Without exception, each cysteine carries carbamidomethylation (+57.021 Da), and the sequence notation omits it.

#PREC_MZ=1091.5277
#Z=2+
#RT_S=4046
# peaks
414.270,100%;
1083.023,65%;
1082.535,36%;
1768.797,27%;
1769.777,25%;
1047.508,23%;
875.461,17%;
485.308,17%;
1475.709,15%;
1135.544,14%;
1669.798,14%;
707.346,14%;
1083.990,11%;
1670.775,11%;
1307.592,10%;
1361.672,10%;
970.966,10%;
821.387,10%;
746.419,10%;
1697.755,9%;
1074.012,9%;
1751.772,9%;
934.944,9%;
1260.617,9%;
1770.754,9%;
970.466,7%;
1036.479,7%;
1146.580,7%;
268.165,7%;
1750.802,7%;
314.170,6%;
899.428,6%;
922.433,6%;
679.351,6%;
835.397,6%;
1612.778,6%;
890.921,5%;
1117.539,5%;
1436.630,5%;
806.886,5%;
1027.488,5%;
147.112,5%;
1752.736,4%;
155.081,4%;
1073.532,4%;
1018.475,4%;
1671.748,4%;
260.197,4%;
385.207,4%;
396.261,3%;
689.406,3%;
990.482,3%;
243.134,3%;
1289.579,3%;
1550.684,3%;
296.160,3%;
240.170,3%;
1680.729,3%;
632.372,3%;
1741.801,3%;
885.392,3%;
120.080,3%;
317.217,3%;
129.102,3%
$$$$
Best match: ELAAQGHNTNVGDEGGFAPGLK
Confidence: 0.99
Runners-up: none found
Chemical formula: C93H144N28O33
Precursor mass error: -1.9 ppm
Bond coverage: 20 of 21
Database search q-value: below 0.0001
Observed mass: 2181.041 Da
Order not fixed by the main ion series: E1-L2
Annotation: 120.080 = Imm-F | 129.102 = y1-H2O | 147.112 = y1 | 155.081 = int PG | 243.134 = b2 | 260.197 = y2 | 268.165 = int PGL | 296.160 = b3-H2O | 314.170 = b3 | 317.217 = y3 | 385.207 = b4 | 396.261 = y4-H2O | 414.270 = y4 | 485.308 = y5 | 632.372 = y6 | 679.351 = a7 | 689.406 = y7 | 707.346 = b7 | 746.419 = y8 | 806.886 = y16++ | 821.387 = b8 | 835.397 = y17++ | 875.461 = y9 | 890.921 = y18-NH3++ | 899.428 = y18++ | 922.433 = b9 | 934.944 = y19++ | 970.466 = y20++ | 970.966 = y20++ 13C | 990.482 = y10 | 1018.475 = b21++ | 1036.479 = b10 | 1047.508 = y11 | 1082.535 = p-H2O++ | 1083.023 = p-NH3++ | 1117.539 = b11-H2O | 1135.544 = b11 | 1146.580 = y12 | 1260.617 = y13 | 1289.579 = b13-H2O | 1307.592 = b13 | 1361.672 = y14 | 1436.630 = b14 | 1475.709 = y15 | 1550.684 = b16 | 1612.778 = y16 | 1669.798 = y17 | 1680.729 = b17-NH3 | 1697.755 = b17 | 1751.772 = b18-NH3 | 1768.797 = b18

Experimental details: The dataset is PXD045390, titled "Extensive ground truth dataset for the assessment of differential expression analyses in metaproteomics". Digestion enzyme: trypsin. Instrument: Orbitrap Exploris 480 (fragmentation by HCD).